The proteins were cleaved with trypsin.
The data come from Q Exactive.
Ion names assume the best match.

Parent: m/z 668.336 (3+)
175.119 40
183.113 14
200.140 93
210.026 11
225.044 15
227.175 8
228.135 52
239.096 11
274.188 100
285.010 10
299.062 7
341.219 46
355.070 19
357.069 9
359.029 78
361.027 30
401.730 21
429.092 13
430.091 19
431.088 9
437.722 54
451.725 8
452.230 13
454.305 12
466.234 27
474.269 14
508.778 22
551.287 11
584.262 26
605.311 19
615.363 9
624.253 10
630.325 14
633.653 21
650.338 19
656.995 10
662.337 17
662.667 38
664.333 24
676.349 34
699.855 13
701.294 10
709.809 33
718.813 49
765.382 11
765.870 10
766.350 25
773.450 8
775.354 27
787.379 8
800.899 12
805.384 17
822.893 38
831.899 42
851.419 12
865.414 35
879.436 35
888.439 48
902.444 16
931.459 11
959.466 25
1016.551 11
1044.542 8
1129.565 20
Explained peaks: 175.119 = y1 +R | 274.188 = y2 +V | 474.269 = y4 +AE | 605.311 = y5 +M | 676.349 = y6 +A | 805.384 = y7 +E | 902.444 = y8 +P | 451.725 = y8(2+) | 959.466 = y9 +G | 1129.565 = y11 +GI | 718.813 = y14(2+) +PGD[+37.9469] | 775.354 = y15(2+) +L | 831.899 = y16(2+) +L | 888.439 = y17(2+) +L | 630.325 = y18(3+) +L | 228.135 = b2 +NL | 341.219 = b3 +L | 454.305 = b4 +L | 931.459 = b9 | 1044.542 = b10 +I | 787.379 = y7-H2O | 709.809 = y14-H2O(2+) | 766.350 = y15-H2O(2+) | 822.893 = y16-H2O(2+) | 879.436 = y17-H2O(2+) | 200.140 = a2 | 1016.551 = a10 | 662.337 = p-H2O(3+) | 662.667 = p-NH3(3+) | 227.175 = internal-LL
Peptide matches:
#1 NLLLLPGDGIGPEAMAEVR + a calcium ion in place of two protons (+37.947 Da) (site open) - probable, 90%
Neutral mass: 2001.986 Da